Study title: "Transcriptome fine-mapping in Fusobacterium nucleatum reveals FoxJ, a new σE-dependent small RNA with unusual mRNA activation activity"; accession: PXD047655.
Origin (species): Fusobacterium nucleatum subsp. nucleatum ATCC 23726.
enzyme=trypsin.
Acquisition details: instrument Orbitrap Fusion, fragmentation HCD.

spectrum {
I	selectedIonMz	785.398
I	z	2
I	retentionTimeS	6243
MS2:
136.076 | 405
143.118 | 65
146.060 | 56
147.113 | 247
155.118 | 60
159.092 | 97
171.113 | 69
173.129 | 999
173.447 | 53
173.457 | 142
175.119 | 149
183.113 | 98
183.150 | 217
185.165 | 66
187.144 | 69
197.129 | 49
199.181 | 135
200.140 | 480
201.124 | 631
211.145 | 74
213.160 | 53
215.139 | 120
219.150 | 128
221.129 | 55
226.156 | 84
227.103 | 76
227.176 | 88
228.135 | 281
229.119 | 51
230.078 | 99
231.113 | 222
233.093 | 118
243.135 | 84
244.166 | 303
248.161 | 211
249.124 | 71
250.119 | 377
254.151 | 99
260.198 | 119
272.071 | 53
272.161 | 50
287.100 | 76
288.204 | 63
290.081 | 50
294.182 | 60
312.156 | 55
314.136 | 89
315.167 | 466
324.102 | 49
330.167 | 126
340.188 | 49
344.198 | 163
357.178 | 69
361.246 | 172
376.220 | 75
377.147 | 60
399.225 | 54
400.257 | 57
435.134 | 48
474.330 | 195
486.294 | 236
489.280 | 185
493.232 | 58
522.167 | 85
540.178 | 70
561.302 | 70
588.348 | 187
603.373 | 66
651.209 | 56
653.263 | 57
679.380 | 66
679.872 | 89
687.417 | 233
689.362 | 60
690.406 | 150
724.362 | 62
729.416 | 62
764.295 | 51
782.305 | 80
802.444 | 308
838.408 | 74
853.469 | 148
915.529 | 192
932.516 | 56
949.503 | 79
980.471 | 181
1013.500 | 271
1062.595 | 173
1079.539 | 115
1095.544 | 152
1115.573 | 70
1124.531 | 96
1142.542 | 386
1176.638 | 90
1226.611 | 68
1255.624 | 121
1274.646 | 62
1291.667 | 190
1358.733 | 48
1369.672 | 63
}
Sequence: SLNIEC[Carbamidomethyl]YSELLTK
Probability: 99%
Modified residues: carbamidomethylation on C6 | Theoretical neutral mass: 1568.7756 Da | Matched intensity: 37% | Bonds covered: 11 of 12 | Precursor neutral mass: 1568.781 Da
Peaks accounted for:
| m/z | ion |
|---|---|
| 173.13 | a2 |
| 201.12 | b2 |
| 315.17 | b3 |
| 136.08 | Y immonium |
| 1142.54 | y9 |
| 1013.50 | y8 |
| 147.11 | y1 |
| 248.16 | y2 |
| 474.33 | y4 |
| 361.25 | y3 |
| 690.41 | y6 |
| 853.47 | y7 |
| 330.17 | SEL internal |
| 1255.62 | y10 |
| 183.11 | b2-18 |
| 1124.53 | y9-18 |
| 540.18 | EC[Carbamidomethyl]YS internal |
| 357.18 | NIE internal |
| 603.37 | y5 |
| 1369.67 | y11 |
| 493.23 | YSEL internal |
| 312.16 | SEL-18 internal |
Likely interfering peptide: NYNNFLDVVSLNR/2 at m/z 784.40, with y1 175.12, y4 489.28, y5 588.35, y6 687.42, y7 802.44, y8 915.53, y9 1062.60, y10 1176.64